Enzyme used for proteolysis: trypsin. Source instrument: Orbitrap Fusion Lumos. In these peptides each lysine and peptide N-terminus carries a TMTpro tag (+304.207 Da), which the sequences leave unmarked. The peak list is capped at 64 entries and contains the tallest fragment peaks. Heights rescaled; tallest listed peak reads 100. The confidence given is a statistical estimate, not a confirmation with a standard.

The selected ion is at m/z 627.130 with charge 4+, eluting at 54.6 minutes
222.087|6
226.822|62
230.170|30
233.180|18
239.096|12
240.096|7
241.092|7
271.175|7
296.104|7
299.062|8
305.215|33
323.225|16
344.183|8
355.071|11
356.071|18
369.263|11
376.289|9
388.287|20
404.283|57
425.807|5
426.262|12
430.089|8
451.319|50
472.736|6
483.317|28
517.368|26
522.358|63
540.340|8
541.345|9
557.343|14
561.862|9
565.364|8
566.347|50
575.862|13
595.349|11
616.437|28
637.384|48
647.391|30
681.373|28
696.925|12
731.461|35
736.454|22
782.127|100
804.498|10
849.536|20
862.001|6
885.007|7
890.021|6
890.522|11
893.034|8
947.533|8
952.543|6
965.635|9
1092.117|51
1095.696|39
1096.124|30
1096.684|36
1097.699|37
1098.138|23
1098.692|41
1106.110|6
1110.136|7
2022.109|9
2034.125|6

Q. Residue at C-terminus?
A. That is lysine (K).

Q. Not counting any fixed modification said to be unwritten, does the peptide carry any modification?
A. Yes, record deamidation on N9.

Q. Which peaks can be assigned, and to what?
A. 451.319 is y1 +K; 566.347 is y2 +D; 681.373 is y3 +N[Deamidated]; 557.343 is y4++ +K; 885.007 is y10++; 369.263 is b1++ +K; 425.807 is b2++ +I; 965.635 is b3 +D; 483.317 is b3++; 540.340 is b4++ +N; 575.862 is b5++ +A; 696.925 is b7++ +LE; 647.391 is b9+++ +KN[Deamidated]; 305.215 is whole tag

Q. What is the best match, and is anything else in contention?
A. KIDNALEKN[Deamidated]DK
Match confidence: confident, 99%

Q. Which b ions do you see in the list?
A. b1, b2, b3, b4, b5, b7 and b9.

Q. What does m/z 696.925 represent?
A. The ion observed at m/z 696.925 is b7++. It represents the first 7 residues (KIDNALE), charge 2+.

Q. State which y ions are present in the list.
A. y1, y2, y3, y4 and y10.